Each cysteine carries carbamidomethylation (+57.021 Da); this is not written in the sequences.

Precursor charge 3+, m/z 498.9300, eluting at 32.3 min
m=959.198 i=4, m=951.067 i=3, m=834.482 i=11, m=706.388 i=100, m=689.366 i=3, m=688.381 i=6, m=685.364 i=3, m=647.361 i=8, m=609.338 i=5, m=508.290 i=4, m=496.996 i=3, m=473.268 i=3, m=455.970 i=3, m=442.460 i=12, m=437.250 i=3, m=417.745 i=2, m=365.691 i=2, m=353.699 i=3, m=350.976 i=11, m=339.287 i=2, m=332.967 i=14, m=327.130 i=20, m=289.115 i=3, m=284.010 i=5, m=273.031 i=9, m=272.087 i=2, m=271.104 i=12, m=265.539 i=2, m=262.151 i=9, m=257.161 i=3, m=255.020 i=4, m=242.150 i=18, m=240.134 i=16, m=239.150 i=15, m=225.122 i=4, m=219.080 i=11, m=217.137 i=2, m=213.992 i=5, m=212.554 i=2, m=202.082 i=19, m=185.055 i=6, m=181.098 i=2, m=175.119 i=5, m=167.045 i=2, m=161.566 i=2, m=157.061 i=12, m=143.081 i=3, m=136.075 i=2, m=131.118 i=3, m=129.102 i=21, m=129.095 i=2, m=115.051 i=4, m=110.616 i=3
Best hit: SNSMLQKPTAYVR (confidence 99%)
Molecular formula: C64H107N19O20S
Precursor mass error: +1.4 ppm
Neutral mass: 1493.768 Da
Residues whose order the peaks leave open: S1-N2, M4-Q6, Y11-V12
Fragment ions: 136.075 imm Y, 175.119 y1, 185.055 b2-NH3, 202.082 b2, 219.080 internal SM, 242.150 internal LQ, 257.161 y2-NH3, 271.104 b3-H2O, 272.087 b3-NH3, 289.115 b3, 353.699 y6^2, 417.745 y7^2, 437.250 y3, 473.268 y8-NH3^2, 508.290 y4, 609.338 y5, 647.361 y11^2, 688.381 y6-H2O, 689.366 y6-NH3, 706.388 y6, 834.482 y7

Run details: The sample is from Homo sapiens. The peptides result from digestion with trypsin. Fragmentation | HCD.